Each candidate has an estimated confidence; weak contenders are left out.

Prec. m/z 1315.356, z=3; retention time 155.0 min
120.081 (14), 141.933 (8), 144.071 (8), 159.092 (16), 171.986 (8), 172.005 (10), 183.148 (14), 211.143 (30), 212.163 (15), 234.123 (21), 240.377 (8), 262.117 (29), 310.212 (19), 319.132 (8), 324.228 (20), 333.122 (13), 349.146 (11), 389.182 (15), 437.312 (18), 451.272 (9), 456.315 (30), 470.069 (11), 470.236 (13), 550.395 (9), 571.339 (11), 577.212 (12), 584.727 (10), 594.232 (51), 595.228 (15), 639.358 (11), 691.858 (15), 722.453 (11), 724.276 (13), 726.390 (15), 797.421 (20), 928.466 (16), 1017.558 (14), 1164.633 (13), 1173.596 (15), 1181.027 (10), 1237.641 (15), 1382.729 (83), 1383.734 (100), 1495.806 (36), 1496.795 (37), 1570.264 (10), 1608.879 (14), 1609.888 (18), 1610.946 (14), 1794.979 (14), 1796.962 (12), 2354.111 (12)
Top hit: NFSNMFSSDPLSTPLIILTAWLLPLMLMASQNHLK
Certainty: highly likely, 90%
Chemical formula: C181H287N43O49S3
Calculated monoisotopic mass: 3943.0450 Da
Matched intensity: 63%
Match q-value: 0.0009
Observed mass: 3943.046 Da
Order not shown by the fragments: N1-F2, N4-M5, F6-A20, P24-L27, Q31-K35
Fragment annotation: 639.358 -> y5, 726.390 -> y6, 797.421 -> y7, 928.466 -> y8, 1382.729 -> y12, 691.858 -> y12++, 1495.806 -> y13, 1608.879 -> y14, 1794.979 -> y15, 262.117 -> b2, 349.146 -> b3, 594.232 -> b5, 577.212 -> b5-NH3, 724.276 -> b6-NH3, 234.123 -> a2, 183.148 -> internal PL-CO, 211.143 -> internal PL, 324.228 -> internal PLI, 333.122 -> internal SNM, 437.312 -> internal PLII, 550.395 -> internal PLIIL, 120.081 -> immonium F, 159.092 -> immonium W, 1383.734 -> y12 13C, 1609.888 -> y14 13C

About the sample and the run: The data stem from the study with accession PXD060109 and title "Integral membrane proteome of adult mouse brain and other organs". The sample was sourced from Mus musculus. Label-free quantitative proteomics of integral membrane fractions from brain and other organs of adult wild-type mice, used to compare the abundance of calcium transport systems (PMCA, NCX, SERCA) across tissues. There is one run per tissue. Conditions of this sample: genotype: wild type; material: heart; extract: integral membrane fraction (carbonate-extracted); time: adult. Proteolysis: trypsin.